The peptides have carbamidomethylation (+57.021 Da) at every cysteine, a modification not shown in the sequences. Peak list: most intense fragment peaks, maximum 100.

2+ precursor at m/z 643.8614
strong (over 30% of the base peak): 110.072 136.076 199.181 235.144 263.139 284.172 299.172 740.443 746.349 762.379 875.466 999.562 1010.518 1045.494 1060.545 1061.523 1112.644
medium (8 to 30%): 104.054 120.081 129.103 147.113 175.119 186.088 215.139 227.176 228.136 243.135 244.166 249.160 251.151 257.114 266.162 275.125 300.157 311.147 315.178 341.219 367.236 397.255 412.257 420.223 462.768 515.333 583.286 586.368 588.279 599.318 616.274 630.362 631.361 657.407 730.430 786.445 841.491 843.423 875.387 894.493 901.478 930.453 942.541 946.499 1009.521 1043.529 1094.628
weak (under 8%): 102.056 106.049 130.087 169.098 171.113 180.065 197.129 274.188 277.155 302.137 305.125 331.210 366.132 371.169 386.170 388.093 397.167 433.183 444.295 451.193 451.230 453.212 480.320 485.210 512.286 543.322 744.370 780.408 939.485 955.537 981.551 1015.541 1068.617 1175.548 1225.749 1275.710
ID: LLNALYSDLHK - moderate / ILNALYSDLHK - very low
Measured neutral mass: 1285.708 Da
Ions assigned (top candidate): y1 at 147.11, y2 at 284.17, y3 at 397.26, y4 at 512.29, y5 at 599.32, y5++ at 300.16, y6 at 762.38, y7 at 875.47, y8 at 946.50, y9 at 1060.55, b2 at 227.18, b3 at 341.22, b4 at 412.26, y1-H2O at 129.10, y1-NH3 at 130.09, y2-H2O at 266.16, y6-H2O at 744.37, y9-NH3 at 1043.53, a2 at 199.18, internal LNA at 299.17, internal YSD at 366.13, internal SDLH at 453.21, Imm-H at 110.07, Imm-Y at 136.08
Looks chimeric with: LEGLEYYSASR, 2+, precursor 644.31. Ions: y1 at 175.12, b2 at 243.14, y4 at 420.22, y5 at 583.29, y6 at 746.35, y7 at 875.39, y9 at 1045.49

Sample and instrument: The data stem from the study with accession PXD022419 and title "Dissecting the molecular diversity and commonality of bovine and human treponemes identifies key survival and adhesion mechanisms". Sample conditions: organism: Treponema phagedenis; material: cell pellet. The enzyme used for digestion was trypsin. The instrument in this experiment was Q Exactive.